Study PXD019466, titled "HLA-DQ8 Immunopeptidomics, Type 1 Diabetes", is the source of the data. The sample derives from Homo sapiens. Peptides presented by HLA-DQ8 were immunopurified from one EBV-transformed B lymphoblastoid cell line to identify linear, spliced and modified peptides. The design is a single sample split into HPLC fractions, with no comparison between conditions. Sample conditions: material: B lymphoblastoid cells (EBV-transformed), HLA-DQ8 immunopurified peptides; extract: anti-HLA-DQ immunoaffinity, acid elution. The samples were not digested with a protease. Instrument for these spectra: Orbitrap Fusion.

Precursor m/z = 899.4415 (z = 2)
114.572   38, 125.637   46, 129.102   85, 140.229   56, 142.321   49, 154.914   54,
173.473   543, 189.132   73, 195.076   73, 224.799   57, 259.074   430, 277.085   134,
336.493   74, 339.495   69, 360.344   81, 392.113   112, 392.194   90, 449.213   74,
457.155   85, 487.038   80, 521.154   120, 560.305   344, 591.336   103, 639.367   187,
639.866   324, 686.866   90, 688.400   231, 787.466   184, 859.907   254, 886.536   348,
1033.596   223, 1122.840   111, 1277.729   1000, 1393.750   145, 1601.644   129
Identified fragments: 129.10 (y1-H2O) | 259.07 (b2-H2O) | 277.09 (b2) | 392.11 (int(M(+15.99)ED)) | 392.19 (int(PFF)) | 457.16 (b4-CH4SO) | 521.15 (b4) | 560.31 (y5) | 639.37 (y11++) | 688.40 (y6) | 787.47 (y7) | 886.54 (y8) | 1033.60 (y9) | 1277.73 (y11)
Ranking:
- (+42.01)-SM(+15.99)EDPFFVVKGEVQK, probability 0.99
Elemental formula: C81H124N18O26S; Precursor error: +1.6 ppm; Taxon: Homo sapiens; Residues the ladder does not order: S1-M2, E3-D4, P5-F6, G11-K15